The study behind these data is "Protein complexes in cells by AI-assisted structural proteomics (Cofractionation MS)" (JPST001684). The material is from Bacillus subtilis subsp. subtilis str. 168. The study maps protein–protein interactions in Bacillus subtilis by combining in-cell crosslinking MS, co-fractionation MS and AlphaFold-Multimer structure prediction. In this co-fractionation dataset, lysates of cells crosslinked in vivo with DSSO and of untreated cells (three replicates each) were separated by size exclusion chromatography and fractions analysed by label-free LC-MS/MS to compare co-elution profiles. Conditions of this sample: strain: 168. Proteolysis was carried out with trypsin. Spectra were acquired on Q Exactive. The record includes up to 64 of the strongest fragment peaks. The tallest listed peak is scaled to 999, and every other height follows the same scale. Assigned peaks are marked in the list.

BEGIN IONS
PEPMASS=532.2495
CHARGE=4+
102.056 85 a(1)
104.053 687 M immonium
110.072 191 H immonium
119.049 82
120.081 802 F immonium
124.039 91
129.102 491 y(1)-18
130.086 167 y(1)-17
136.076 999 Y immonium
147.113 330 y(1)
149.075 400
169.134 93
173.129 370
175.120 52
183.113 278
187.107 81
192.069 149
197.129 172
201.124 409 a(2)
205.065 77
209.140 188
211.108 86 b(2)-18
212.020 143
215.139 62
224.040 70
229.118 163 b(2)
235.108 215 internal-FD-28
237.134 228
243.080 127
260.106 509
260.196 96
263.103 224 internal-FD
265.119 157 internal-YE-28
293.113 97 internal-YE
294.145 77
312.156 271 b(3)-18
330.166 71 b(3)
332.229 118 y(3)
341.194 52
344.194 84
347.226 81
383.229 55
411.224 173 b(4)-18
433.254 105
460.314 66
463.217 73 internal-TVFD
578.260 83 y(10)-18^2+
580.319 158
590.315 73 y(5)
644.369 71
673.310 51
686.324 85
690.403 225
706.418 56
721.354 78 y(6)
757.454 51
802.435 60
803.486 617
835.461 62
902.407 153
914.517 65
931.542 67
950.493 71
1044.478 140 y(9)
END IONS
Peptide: EVTVFDVYEGEHMEEGKK
Est. probability: 90%
Other contenders: none
Modified residues: none
Formula: C93H140N22O33S
Monoisotopic mass: 2124.9674 Da
Mass error: +0.7 ppm
Backbone bonds with an ion: 7 of 17
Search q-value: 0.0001
Source protein: Phenylalanine--tRNA ligase beta subunit (pheT, P17922)
Taxon: Bacillus subtilis
Precursor neutral mass: 2124.969 Da